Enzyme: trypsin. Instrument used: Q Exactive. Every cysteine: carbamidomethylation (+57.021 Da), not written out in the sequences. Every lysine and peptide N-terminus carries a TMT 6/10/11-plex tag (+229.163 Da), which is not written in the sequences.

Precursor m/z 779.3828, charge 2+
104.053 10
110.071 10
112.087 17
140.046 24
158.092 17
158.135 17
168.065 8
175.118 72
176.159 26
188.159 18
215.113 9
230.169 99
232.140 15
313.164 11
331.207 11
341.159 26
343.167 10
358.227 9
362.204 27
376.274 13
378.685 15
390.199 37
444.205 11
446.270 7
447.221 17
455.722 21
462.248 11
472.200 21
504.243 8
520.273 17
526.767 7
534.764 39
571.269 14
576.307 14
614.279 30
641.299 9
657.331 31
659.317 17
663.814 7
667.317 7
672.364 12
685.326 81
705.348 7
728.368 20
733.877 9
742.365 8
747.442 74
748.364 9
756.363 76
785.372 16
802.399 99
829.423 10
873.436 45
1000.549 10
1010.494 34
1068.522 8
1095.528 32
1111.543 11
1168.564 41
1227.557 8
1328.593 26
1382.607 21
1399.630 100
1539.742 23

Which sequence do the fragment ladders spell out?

Precursor (2+) at m/z 779.3828: neutral mass 1556.751 Da.

y ladder as read from the C-terminus, with water plus a proton (19.018) as the base:
y1 175.118: +156.100 = R
y2 232.140: +57.022 = G
y3 331.207: +99.067 = V
y4 462.248: +131.041 = M
y6 705.348: +243.100 = a gap consistent with D + Q, or E + N, or G + W
y7 802.399: +97.051 = P
y8 873.436: +71.037 = A
y9 1010.494: +137.058 = H
y10 1111.543: +101.049 = T
y11 1168.564: +57.021 = G
Last y -> MH+ (whole peptide): 389.19 = C(+57.02) with the terminal +229.16

Stepping through the b ions from the N-terminus, beginning from a proton (1.007):
b1 390.199: +389.192 = C(+57.02) with the terminal +229.16
b2 447.221: +57.022 = G
b4 685.326: +238.105 = a gap consistent with H + T
b5 756.363: +71.037 = A
b? 1227.557: +471.194 = a gap (residues unknown)
From the final b ion to the whole peptide (MH+ minus water): 312.19 = possibly R + R

These steps get as far as CGTHAP{243.100}MVGR, leaving the gaps open.

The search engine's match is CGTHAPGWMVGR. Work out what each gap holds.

The gap of 243.100 is GW, calculated 243.101.
Total: 1556.754 Da calculated, 1556.751 Da from the precursor.

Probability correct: 0.99
Ion assignments: 802.40 is y7; 230.17 is intact tag; 685.33 is b4; 756.36 is b5; 175.12 is y1; 873.44 is y8; 1168.56 is y11; 390.20 is b1; 1010.49 is y9; 657.33 is a4; 614.28 is b9++; 362.20 is a1; 341.16 is int PGW; 472.20 is int PGWM; 455.72 is b7++; 728.37 is a5; 520.27 is a3; 112.09 is imm. R-NH3; 447.22 is b2; 158.09 is y1-NH3; 785.37 is y7-NH3; 232.14 is y2; 571.27 is int PGWMV; 1111.54 is y10; 462.25 is y4; 331.21 is y3; 104.05 is imm. M; 110.07 is imm. H; 215.11 is y2-NH3; 1227.56 is b9; 663.81 is b10++; 705.35 is y6; 667.32 is b4-H2O